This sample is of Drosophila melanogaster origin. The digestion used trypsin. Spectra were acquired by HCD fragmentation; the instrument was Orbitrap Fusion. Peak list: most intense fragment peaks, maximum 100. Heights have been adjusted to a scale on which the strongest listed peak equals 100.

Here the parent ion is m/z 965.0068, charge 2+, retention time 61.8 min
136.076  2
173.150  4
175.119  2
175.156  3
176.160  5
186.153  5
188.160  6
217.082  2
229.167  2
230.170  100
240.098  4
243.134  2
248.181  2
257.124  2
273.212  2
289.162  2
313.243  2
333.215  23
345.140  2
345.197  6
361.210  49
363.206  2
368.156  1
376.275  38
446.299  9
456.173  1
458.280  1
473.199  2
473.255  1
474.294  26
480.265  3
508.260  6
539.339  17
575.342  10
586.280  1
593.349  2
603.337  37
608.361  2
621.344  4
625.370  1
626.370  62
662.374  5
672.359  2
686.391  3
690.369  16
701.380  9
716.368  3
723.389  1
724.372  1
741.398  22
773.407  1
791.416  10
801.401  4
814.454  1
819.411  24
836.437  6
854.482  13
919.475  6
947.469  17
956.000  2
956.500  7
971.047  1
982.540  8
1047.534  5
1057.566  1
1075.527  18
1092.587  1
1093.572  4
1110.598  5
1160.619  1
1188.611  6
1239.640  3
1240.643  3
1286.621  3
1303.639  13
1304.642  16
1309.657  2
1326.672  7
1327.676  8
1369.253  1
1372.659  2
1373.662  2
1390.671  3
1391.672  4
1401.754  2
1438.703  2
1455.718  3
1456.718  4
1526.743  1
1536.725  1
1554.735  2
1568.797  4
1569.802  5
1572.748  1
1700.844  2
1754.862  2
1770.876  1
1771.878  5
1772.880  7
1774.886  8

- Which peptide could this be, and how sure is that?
  * [TMT6plex]-MLESEQQLDSYK[TMT6plex], 99%

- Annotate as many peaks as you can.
  y1 376.275, y2 539.339, y3 626.370, y4 741.398, y5 854.482, y6 982.540, y7 1110.598, y8 1239.640, y9 1326.672, y10 1455.718, y11 1568.797, b1 361.210, b2 474.294, b3 603.337, b4 690.369, b5 819.411, b6 947.469, b7 1075.527, b8 1188.611, b9 1303.639, b10 1390.671, y3-18 608.361, y4-18 723.389, y4-17 724.372, y7-18 1092.587, y7-17 1093.572, y9-17 1309.657, b4-18 672.359, b5-18 801.401, b9-17 1286.621, b10-18 1372.659, a1 333.215, a2 446.299, a3 575.342, a4 662.374, a5 791.416, a6 919.475, a7 1047.534, a8 1160.619, parent-18^2 956.000, parent-17^2 956.500, int(ES) 217.082, int(LE) 243.134, int(QQ) 257.124, int(SEQ) 345.140, int(SEQQ) 473.199, immonium Y 136.076, whole tag 230.170, y8 iso1 1240.643, b9 iso1 1304.642, y9 iso1 1327.676, b10-18 iso1 1373.662, b10 iso1 1391.672, y10 iso1 1456.718, y11 iso1 1569.802